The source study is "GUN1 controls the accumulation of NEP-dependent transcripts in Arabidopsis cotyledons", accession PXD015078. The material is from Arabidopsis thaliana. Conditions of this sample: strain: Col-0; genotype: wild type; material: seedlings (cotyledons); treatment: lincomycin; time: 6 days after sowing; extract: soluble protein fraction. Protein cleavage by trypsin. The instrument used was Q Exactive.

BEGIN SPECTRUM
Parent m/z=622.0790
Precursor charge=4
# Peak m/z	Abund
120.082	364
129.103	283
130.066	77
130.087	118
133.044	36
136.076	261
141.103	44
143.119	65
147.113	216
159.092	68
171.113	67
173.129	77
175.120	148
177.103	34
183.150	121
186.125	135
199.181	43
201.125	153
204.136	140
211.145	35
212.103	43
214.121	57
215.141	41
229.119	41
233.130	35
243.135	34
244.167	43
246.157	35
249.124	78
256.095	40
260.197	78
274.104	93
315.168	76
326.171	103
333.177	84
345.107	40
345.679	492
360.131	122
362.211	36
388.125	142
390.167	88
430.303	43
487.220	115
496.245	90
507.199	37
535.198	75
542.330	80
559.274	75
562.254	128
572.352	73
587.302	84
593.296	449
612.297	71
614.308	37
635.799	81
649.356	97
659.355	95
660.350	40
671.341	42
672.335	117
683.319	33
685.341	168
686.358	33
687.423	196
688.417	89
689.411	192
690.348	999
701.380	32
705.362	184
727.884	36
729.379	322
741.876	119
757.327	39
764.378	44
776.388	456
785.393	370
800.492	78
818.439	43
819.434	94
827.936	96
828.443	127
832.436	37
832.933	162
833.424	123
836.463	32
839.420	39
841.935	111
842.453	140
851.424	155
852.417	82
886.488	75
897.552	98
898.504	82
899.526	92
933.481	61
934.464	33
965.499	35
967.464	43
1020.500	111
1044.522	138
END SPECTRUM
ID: ASDLDKEERPEVLSLLPPYEGK - 0.50; ASDLDKEERPEVLSLIPPYEGK - 0.50
Precursor neutral mass: 2484.287 Da
Ion assignments, assuming the first:
- 147.113: y1
- 204.136: y2
- 333.177: y3
- 496.245: y4
- 593.296: y5
- 690.348: y6
- 345.679: y6++
- 274.104: b3
- 635.799: b11++
- 685.341: b12++
- 741.876: b13++
- 785.393: b14++
- 841.935: b15++
- 129.103: y1-H2O
- 130.087: y1-NH3
- 186.125: y2-H2O
- 315.168: y3-H2O
- 672.335: y6-H2O
- 898.504: y8-H2O
- 256.095: b3-H2O
- 612.297: b6-H2O
- 776.388: b14-H2O++
- 832.933: b15-H2O++
- 833.424: b15-NH3++
- 173.129: int. LS-CO
- 183.150: int. LP-CO
- 201.125: int. LS
- 211.145: int. LP
- 229.119: int. DL
- 326.171: int. PEV
- 390.167: int. PYE
- 487.220: int. PPYE
- 136.076: immonium Y